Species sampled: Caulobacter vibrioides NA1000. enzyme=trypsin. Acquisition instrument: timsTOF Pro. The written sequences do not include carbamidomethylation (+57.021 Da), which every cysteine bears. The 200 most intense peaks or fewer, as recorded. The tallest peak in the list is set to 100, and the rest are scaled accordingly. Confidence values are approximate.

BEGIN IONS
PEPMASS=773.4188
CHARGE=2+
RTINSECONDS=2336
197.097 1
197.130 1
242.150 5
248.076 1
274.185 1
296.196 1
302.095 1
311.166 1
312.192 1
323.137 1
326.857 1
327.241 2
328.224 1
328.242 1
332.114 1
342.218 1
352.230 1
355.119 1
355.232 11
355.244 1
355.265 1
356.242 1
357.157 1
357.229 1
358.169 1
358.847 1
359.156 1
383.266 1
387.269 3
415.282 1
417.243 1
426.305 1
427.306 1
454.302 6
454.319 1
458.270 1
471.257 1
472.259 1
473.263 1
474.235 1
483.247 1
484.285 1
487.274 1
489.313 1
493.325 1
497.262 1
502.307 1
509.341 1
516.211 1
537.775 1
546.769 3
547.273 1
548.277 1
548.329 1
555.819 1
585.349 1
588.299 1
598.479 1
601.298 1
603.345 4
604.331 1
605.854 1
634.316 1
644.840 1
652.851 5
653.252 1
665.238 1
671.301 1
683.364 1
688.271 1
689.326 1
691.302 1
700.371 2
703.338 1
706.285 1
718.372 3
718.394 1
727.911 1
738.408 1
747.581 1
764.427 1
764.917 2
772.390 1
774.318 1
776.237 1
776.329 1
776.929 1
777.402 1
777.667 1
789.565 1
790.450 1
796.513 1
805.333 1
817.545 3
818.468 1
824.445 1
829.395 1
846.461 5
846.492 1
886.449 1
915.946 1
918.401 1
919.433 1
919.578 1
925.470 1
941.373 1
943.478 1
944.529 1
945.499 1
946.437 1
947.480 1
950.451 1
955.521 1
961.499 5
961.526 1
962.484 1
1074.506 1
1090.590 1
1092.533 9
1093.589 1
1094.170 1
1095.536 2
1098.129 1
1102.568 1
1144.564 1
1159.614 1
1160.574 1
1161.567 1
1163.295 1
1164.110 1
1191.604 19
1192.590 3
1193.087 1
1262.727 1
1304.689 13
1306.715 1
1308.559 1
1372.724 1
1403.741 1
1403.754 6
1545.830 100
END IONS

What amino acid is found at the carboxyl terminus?
It is arginine (R).

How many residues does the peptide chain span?
The peptide is 14 residues long.

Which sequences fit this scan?
AAVIVMDKDTDLVR
Posterior probability: 99%

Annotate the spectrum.
p (1545.83), y10 (1191.60), y11 (1304.69), b4 (355.23), y9 (1092.53), b5 (454.30), y12 (1403.75), y11++ (652.85), y7 (846.46), b3 (242.15), y8 (961.50), y5 (603.35), y6 (718.37), y3 (387.27), y9++ (546.77), a4 (327.24), p-NH3++ (764.92), b7 (700.37), a5 (426.31), a4 iso1 (328.24), y2 (274.19), y4 (502.31), y4-H2O (484.29), y9++ iso1 (547.27), b9-H2O (925.47), int(VMDK) (474.24), int(DKD) (359.16), b6 (585.35), y9-H2O (1074.51), b9 (943.48), int(AVIV) (383.27)